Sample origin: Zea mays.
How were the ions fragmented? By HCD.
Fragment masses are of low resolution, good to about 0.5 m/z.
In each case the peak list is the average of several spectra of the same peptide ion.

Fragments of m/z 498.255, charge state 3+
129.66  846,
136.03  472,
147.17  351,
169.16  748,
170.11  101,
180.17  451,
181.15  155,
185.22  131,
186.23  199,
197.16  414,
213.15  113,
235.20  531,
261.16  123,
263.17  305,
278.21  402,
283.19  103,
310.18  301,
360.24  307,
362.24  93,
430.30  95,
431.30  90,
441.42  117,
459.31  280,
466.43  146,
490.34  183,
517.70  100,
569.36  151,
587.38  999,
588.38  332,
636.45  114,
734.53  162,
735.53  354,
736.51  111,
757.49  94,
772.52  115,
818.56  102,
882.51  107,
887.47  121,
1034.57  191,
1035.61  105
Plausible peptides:
* PVYVFDGKPPDMK [99%]
Modifications: none | Formula: C70H105N15O19S | Theoretical neutral mass: 1491.7432 Da | Backbone bonds with an ion: 9 of 12 | Protein's organism: Zea mays
Explained peaks:
ion	m/z
y5+	587.38
a2+	169.16
immonium Y	136.03
b2+	197.16
y2+	278.21
y1+	147.17
y5+ 13C	588.38
b3+	360.24
b4+	459.31
y9+	1034.57
y4+	490.34
y5-H2O+	569.36
y2-NH3+	261.16
y8+	887.47
y7+	772.52
y9+ 13C	1035.61
y9++	517.70